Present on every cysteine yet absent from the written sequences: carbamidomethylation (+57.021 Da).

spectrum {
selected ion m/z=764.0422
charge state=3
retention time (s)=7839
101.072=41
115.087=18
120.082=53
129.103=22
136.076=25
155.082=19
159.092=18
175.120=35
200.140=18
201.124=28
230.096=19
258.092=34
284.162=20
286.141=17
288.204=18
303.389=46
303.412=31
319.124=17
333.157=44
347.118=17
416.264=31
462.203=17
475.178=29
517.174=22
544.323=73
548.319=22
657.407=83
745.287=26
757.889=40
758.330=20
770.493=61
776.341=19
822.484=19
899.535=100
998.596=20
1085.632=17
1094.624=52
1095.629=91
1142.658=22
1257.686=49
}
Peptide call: TSICWQPCN(deam)GSVELLQQLR
Estimated confidence: 98%
Mods: deamidation on N9 | Elemental formula: C97H156N28O32S2 | Monoisotopic mass: 2289.0882 Da | Intensity explained: 63% | Cleavages seen: 13 of 18 | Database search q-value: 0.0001 | Protein: Rhythmically expressed gene 2 protein (Reg-2, Q94915) | Protein positions: 110-128 | Species: Drosophila melanogaster | Residues whose order the peaks leave open: T1-C4, W5-Q6, P7-C8
Peak annotations: y1 175.120, y2 288.204, y3 416.264, y4 544.323, y5 657.407, y6 770.493, y7 899.535, y8 998.596, y9 1085.632, y10 1142.658, y11 1257.686, y13++ 757.889, b4 462.203, b6 776.341, b3-H2O 284.162, b6-H2O 758.330, int(SI) 201.124, int(PC-CO) 230.096, int(PC) 258.092, int(CW-CO) 319.124, int(CW) 347.118, int(CWQ) 475.178, int(PCN(deam)GS) 517.174, imm Q 101.072, imm W 159.092

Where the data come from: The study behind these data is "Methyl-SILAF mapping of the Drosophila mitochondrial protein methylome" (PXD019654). The material is from Drosophila melanogaster. Protease: trypsin. These are HCD spectra.